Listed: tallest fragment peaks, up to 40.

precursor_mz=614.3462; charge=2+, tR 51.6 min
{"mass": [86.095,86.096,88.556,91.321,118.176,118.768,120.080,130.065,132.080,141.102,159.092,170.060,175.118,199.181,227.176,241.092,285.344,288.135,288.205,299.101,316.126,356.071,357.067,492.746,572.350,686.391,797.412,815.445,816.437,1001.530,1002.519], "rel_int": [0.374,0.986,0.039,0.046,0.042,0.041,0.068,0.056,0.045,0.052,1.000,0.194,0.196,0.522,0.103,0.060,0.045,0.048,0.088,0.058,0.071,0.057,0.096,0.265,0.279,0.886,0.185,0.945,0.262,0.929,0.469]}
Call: LLWENGNLLR (confidence 0.99)
Error: +0.6 ppm | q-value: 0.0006 | Protein: Complement C3 (C3, P01027) | Position in protein: 1311-1320 | Neutral mass: 1226.678 Da | Order not fixed by the main ion series: G6-L8
Assigned peaks: Imm-L/I 86.096; Imm-W 159.092; y1 175.118; a2 199.181; b2 227.176; y2 288.205; y8-NH3(2+) 492.746; y5 572.350; y6 686.391; y7-H2O 797.412; y7 815.445; y8 1001.530

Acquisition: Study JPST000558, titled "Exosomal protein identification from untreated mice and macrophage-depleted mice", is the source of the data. Origin (species): Mus musculus. The study asks which proteins on plasma-derived exosomes may relate to exosome clearance, which is delayed in mice lacking macrophages. Exosomes from the plasma of macrophage-depleted mice and of untreated control mice were compared by proteomics, with three samples per group. Recorded for this sample: material: plasma-derived exosomes; treatment: macrophage depletion. The proteins underwent trypsin digestion. MS/MS acquired on Q Exactive.